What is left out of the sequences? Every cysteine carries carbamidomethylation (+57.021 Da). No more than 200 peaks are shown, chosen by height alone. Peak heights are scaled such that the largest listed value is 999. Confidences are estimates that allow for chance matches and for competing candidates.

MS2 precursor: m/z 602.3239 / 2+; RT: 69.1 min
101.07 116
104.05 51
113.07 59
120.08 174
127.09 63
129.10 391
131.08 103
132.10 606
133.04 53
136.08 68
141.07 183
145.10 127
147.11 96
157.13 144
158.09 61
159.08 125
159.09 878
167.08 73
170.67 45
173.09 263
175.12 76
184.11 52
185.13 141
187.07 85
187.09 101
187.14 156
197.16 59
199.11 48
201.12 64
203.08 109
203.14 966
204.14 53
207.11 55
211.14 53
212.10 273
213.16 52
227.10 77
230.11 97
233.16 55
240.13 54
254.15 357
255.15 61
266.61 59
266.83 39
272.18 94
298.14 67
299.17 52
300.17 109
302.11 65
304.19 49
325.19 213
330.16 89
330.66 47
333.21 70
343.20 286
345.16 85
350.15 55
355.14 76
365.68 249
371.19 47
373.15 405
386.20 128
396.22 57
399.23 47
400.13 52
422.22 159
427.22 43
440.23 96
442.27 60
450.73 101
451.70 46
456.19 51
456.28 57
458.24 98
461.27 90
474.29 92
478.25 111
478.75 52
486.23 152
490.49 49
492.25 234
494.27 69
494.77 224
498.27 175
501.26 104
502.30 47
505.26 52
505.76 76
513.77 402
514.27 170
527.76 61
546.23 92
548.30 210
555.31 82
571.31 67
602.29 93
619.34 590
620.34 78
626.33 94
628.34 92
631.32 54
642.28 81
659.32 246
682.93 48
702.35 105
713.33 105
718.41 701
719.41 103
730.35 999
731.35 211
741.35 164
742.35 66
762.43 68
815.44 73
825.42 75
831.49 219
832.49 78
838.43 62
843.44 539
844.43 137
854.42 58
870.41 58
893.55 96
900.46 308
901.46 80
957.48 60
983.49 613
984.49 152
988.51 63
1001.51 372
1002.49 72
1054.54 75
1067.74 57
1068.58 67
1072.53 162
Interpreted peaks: y1 147.11; y3 333.21; y5 461.27; y6 548.30; y7 619.34; y8 718.41; y9 831.49; b2 187.07; b3 373.15; b4 486.23; y1-H2O 129.10; b3-H2O 355.14; a2 159.08; a3 345.16; a4 458.24; imm. W 159.09; y7 isotope 620.34; y8 isotope 719.41; y9 isotope 832.49
Peptide call: ADWLVASGASVK (99%)
Chemical formula: C54H86N14O17 | Mass error: +3.1 ppm | Share of listed intensity explained: 23% | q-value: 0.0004 | Neutral mass: 1202.633 Da | Order not fixed by the main ion series: A1-D2, G8-A9, S10-V11
Probable co-eluting peptide: MAFLDGAPPER (2+), giving y1 175.12; b2 203.08; b3 350.15; y4 498.27; y6 626.33; y7 741.35; y9 1001.51; y10 1072.53

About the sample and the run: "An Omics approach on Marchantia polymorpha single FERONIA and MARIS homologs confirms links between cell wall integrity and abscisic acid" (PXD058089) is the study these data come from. The biological material was derived from Marchantia polymorpha. Sample conditions: run type: fraction series; material: thallus with rhizoids; pooled conditions: Tak-1, Tak-2, Mpfer-1, Mpmri-1; extract: strong cation exchange fractionation; fraction: SCX fraction 6. The proteins were cleaved with trypsin. Spectra were acquired by HCD fragmentation; the instrument was Q Exactive Plus.